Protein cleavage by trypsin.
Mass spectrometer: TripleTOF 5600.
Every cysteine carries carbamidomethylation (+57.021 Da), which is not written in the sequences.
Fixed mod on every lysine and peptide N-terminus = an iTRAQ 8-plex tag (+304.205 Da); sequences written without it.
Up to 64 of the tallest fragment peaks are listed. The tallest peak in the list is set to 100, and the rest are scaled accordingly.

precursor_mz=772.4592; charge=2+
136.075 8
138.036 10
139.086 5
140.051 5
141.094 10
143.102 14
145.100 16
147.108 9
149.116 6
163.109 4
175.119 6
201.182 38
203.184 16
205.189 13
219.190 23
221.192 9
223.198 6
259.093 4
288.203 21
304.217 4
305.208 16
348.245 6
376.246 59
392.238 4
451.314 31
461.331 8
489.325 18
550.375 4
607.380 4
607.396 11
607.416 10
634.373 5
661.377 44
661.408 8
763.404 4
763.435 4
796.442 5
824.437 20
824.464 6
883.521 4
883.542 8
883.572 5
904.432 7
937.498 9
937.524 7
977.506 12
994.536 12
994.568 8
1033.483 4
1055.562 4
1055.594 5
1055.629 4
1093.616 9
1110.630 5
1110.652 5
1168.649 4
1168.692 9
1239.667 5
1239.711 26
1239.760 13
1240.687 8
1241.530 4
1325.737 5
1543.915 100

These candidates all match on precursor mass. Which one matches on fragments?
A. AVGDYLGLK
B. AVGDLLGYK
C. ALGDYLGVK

ALGDYLGVK, listed as C. The number of matched b and y ions is 4 for A, 4 for B and 12 for C.

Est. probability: 99%
Explained peaks: y1 451.314, y2 550.375, y3 607.416, y5 883.542, y7 1055.594, y8 1168.692, b1 376.246, b2 489.325, b4 661.377, b5 824.437, b6 937.524, b7 994.536, b8 1093.616, a1 348.245, a2 461.331, a5 796.442, precursor 1543.915, immonium Y 136.075, intact tag 305.208